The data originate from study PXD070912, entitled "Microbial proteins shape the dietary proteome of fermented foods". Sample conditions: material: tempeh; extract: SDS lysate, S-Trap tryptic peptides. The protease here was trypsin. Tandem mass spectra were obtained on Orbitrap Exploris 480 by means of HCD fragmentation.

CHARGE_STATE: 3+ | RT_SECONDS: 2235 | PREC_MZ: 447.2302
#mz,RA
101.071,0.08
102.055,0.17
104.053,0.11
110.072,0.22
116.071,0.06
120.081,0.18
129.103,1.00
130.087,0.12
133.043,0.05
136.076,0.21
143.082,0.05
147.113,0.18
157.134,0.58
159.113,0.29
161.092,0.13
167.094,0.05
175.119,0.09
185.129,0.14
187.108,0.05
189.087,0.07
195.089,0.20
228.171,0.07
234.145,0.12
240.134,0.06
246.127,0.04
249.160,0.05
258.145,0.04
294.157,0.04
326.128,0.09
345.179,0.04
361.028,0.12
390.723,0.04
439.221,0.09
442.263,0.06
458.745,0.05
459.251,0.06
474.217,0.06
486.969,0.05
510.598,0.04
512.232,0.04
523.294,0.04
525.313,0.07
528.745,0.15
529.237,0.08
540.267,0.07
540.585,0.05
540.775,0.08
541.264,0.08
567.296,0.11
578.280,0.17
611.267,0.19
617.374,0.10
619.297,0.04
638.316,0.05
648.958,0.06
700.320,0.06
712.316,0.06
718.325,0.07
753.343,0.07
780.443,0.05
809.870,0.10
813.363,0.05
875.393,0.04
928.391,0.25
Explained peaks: 147.113 y1+ +K | 439.221 y3+ +YE | 611.267 y5+ +GD | 712.316 y6+ +T | 813.363 y7+ +T | 928.391 y8+ +D | 528.745 y9++ +K | 578.280 y10++ +V | 185.129 b2+ +AI | 129.103 y1-H2O+ | 130.087 y1-NH3+ | 258.145 y2-H2O+ | 157.134 a2+ | 345.179 internal-KDT | 102.055 imm E | 136.076 imm Y
Candidate: AIVKDTTGDYEK
Estimated confidence: 99%
Mass error: +1.5 ppm; Matched intensity: 47%; Measured neutral mass: 1338.669 Da